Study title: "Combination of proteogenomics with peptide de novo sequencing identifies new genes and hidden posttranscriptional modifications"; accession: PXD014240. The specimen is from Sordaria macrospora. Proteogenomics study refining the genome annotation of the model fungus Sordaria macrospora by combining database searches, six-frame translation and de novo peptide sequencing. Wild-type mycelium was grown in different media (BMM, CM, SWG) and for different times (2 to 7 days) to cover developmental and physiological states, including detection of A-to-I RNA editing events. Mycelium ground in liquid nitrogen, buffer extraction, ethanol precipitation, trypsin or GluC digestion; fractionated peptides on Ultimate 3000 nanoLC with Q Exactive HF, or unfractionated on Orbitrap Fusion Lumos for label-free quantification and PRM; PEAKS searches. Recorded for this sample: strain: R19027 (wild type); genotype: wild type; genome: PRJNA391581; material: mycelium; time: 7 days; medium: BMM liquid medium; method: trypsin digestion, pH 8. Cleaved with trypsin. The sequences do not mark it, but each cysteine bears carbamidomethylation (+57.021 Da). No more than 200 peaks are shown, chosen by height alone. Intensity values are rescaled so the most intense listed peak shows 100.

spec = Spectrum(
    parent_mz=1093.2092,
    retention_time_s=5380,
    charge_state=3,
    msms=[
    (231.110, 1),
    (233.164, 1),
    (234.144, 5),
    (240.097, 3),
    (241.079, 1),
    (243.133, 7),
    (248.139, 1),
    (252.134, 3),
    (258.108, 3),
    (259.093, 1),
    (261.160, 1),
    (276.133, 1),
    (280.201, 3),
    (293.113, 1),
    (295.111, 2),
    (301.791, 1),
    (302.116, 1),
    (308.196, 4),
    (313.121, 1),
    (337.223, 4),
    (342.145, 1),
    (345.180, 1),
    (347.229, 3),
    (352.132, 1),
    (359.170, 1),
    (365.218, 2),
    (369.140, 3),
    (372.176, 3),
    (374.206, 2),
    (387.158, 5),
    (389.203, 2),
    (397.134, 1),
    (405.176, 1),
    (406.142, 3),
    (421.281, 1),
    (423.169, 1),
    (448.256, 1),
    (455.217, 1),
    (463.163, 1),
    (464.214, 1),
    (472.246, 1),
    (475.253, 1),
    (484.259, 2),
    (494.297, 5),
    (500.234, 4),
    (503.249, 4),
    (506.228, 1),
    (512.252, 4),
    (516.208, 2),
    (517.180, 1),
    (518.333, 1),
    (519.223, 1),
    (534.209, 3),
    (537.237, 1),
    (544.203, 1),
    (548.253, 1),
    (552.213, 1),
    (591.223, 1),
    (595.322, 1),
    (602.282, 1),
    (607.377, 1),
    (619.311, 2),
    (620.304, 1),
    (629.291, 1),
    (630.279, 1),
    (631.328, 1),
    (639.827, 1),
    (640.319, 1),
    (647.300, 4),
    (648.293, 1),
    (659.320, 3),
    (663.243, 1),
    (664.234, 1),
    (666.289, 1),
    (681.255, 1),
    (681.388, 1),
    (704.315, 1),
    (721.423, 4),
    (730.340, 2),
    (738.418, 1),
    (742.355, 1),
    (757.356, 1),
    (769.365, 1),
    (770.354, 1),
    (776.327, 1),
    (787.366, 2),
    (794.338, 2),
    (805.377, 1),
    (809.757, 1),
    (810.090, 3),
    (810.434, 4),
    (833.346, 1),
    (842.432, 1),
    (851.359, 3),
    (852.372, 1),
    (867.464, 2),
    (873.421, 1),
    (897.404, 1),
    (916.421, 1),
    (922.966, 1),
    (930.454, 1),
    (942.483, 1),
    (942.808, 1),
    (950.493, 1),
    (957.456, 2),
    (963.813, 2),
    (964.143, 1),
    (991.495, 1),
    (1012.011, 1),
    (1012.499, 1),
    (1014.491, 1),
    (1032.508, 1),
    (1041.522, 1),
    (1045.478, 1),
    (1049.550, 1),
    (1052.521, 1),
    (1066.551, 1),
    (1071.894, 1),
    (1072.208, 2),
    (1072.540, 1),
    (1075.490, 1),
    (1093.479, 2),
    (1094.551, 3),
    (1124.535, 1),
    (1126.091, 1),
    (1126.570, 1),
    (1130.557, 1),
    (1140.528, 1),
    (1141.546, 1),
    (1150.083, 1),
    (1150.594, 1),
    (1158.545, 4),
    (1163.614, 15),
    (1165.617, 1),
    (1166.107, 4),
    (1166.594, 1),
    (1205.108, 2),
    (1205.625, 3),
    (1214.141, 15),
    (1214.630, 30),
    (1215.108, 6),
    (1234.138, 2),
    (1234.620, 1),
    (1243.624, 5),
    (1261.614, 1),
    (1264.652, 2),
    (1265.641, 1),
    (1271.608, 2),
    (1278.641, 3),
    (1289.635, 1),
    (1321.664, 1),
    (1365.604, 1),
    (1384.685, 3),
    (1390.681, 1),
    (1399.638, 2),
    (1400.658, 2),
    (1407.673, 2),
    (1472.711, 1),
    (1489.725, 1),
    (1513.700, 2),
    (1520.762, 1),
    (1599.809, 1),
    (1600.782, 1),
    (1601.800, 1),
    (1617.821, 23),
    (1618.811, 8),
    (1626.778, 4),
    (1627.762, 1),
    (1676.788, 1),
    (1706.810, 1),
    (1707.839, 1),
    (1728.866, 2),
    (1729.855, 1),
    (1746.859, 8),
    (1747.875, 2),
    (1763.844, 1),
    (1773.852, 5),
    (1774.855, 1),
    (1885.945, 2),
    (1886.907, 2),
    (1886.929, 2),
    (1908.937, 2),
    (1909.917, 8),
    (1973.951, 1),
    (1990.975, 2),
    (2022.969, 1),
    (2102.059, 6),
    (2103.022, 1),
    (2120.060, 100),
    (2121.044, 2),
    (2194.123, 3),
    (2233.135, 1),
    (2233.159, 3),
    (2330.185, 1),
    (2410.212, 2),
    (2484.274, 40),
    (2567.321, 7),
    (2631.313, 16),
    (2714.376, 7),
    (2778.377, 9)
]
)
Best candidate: IEEQFM[+15.9949]GPPIPLYEPLEDGRNDNIFISK
ID confidence: firm, 99%
Bonds covered: 23 of 27 | From protein: Rab GDP dissociation inhibitor (SMACR_01701, A0A8S9A132) | Residues the ladder does not order: I1-E2, G19-R20, N21-D22, S27-K28
Ions assigned: 2120.06 y18, 2484.27 y22, 1617.82 y14, 2631.31 y23, 1214.14 y21^2, 1163.61 y10, 2778.38 y24, 1618.81 y14+i, 1909.92 y16, 1746.86 y15, 2567.32 y23-CH4SO, 243.13 b2, 2714.38 y24-CH4SO, 2102.06 y18-H2O, 234.14 y2, 494.30 y4, 1158.55 b10, 721.42 y6, 503.25 internal-PLYE, 500.23 b4, 647.30 b5, 308.20 internal-PPI, 2233.16 y19, 1278.64 y11, 252.13 internal-GPP, 372.18 b3, 347.23 y3, 1205.63 y21-NH3^2, 258.11 internal-EQ, 240.10 internal-EQ-H2O, 851.36 b7, 1094.55 b10-CH4SO, 787.37 b7-CH4SO, 295.11 internal-FM[+15.9949], 794.34 b6, 374.21 internal-PLY, 1747.88 y15+i, 730.34 b6-CH4SO, 2410.21 y21-NH3, 1407.67 y12, 1234.14 y22-NH3^2, 1728.87 y15-H2O, 365.22 internal-GPPI, 619.31 a5, 833.35 b7-H2O, 1600.78 y14-NH3, 1599.81 y14-H2O, 776.33 b6-H2O, 1012.50 y26^3, 405.18 internal-EQF, 423.17 internal-QFM[+15.9949], 241.08 internal-EE-H2O, 2330.19 y20, 629.29 b5-H2O, 276.13 internal-QF, 352.13 internal-FM[+15.9949]G, 607.38 y5, 302.12 internal-M[+15.9949]GP, 2103.02 y18-NH3, 630.28 b5-NH3, 1729.86 y15-H2O+i, 950.49 y8, 259.09 internal-EE, 1130.56 a10, 1140.53 b10-H2O, 639.83 y11^2, 1012.01 y17^2, 233.16 internal-IF-CO, 421.28 internal-PIPL, 248.14 internal-QF-CO, 552.21 internal-EQFM[+15.9949], 293.11 internal-YE, 261.16 internal-IF, 518.33 internal-PPIPL, 1520.76 y13, 1261.61 y11-NH3